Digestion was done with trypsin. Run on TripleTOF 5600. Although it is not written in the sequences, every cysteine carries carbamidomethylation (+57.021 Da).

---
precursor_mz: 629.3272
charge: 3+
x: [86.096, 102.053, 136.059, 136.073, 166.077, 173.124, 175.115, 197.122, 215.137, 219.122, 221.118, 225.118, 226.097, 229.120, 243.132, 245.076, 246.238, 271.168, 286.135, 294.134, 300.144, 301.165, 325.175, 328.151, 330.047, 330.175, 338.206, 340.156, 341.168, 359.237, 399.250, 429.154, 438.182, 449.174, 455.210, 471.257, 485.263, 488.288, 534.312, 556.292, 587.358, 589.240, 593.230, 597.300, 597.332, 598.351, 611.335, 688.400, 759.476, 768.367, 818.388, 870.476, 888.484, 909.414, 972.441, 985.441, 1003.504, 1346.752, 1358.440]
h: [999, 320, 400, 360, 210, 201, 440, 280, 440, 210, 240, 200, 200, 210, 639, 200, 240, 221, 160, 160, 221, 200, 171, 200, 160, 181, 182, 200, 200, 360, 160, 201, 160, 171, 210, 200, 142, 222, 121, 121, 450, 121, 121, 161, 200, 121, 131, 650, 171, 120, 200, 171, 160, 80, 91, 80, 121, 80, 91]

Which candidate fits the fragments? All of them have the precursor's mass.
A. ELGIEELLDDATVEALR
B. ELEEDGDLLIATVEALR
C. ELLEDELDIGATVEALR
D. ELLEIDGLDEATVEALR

Option D, ELLEIDGLDEATVEALR. Number of matched b and y ions: 5 for A, 5 for B, 6 for C and 9 for D.

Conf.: confident, 99%
Annotated peaks: immonium L/I (86.096), a1 (102.053), a2 (215.137), b2 (243.132), b3-H2O (338.206), y3 (359.237), y4-NH3 (471.257), b4 (485.263), y4 (488.288), y5 (587.358), b5 (598.351), y6 (688.400), y8-H2O (870.476), y8 (888.484), y9 (1003.504)